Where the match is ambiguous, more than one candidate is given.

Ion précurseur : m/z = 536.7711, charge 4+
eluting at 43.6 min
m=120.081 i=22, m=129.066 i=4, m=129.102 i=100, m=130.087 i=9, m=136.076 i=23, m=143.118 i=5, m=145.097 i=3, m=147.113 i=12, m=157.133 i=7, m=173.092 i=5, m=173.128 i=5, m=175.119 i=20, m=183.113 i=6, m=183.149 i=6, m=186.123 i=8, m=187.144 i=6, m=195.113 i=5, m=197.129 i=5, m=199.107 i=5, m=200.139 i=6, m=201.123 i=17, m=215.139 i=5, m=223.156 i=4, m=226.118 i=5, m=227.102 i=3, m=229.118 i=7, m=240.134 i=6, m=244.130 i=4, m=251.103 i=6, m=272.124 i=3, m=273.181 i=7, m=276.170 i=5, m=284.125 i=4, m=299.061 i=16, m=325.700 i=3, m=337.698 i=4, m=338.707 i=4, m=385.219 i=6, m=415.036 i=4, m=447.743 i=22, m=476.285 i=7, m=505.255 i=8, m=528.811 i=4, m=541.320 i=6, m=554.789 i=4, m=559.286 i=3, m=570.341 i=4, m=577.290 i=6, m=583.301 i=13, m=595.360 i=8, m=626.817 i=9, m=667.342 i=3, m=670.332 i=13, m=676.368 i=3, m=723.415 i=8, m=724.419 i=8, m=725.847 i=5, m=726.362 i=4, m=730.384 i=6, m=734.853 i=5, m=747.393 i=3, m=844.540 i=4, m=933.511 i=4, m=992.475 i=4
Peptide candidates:
* FKDSVVESSGVDFSDRLTR (near certain, 99%)
Elemental formula: C92H146N26O33
Monoisotopic mass: 2143.0546 Da
Error: +0.3 ppm
Explained intensity: 34%
Fragment assignments:
120.081  imm. F
175.119  y1
186.123  y3-H2O^2
226.118  int. SGV-H2O
244.130  int. SGV
272.124  int. GVD
273.181  y4^2
276.170  b2
385.219  int. DRL
447.743  y7^2
505.255  y8^2
554.789  y9^2
559.286  b5-H2O
577.290  b5
583.301  y10^2
626.817  y11^2
670.332  y12^2
676.368  b6
725.847  y13-H2O^2
730.384  y6-NH3
734.853  y13^2
992.475  y8-NH3

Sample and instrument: Protease for the digest: trypsin. These are HCD spectra acquired on Q Exactive.